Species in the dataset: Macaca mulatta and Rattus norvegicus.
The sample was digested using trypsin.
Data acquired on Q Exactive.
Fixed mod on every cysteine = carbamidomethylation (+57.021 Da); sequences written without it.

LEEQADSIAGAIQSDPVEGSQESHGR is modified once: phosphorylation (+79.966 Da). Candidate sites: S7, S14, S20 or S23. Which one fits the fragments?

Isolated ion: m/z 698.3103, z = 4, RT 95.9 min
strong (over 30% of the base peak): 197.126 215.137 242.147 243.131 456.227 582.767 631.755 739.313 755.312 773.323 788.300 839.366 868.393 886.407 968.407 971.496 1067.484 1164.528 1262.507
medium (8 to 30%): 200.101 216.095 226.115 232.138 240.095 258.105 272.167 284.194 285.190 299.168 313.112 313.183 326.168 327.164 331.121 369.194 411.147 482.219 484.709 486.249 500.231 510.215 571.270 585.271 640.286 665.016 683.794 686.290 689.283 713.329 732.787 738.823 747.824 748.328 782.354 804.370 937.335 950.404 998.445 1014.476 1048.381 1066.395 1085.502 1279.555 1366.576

Ion evidence (y4 at 456.227, y5 at 585.271 and y6 at 713.329) fits S20, not S23. y11^2 at 631.755, y8 at 937.335 and y11 at 1262.507 can be matched with the modification on S20, but not with it on S14. There is a fit between y11^2 at 631.755, b7 at 773.323 and y11 at 1262.507 and S20, and none between y11^2 at 631.755, b7 at 773.323 and y11 at 1262.507 and S7. LEEQADSIAGAIQSDPVEGS(+79.97)QESHGR, modified at S20.

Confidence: confident
Peak assignments: 582.767 is y11-H3PO4^2, 839.366 is y8-H3PO4, 1164.528 is y11-H3PO4, 968.407 is y9-H3PO4, 773.323 is b7, 631.755 is y11^2, 242.147 is IQ internal, 1262.507 is y11, 788.300 is y14-NH3^2, 755.312 is b7-H2O, 243.131 is b2, 886.407 is b8, 215.137 is a2, 456.227 is y4, 868.393 is b8-H2O, 1067.484 is b11-H2O, 197.126 is PV internal, 683.794 is y13-H3PO4^2, 232.138 is y2, 326.168 is PVE internal, 1014.476 is b10, 313.112 is QSD-H2O internal, 937.335 is y8, 200.101 is QA internal, 331.121 is QSD internal, 571.270 is b5, 500.231 is b4, 713.329 is y6, 240.095 is EQ-H2O internal, 585.271 is y5, 732.787 is y13^2, 369.194 is y3, 686.290 is b6, 482.219 is b4-H2O, 748.328 is y14-H3PO4^2 M+1, 782.354 is y7-H3PO4, 640.286 is y12-H3PO4^2, 1085.502 is b11, 313.183 is AIQ internal, 1366.576 is y13-H3PO4, 1048.381 is y9-H2O, 804.370 is y15-H3PO4^2, 747.824 is y14-H3PO4^2, 689.283 is y12^2, 1279.555 is y12-H3PO4, 1066.395 is y9, 216.095 is QS internal, 484.709 is y9-H3PO4^2, 258.105 is EQ internal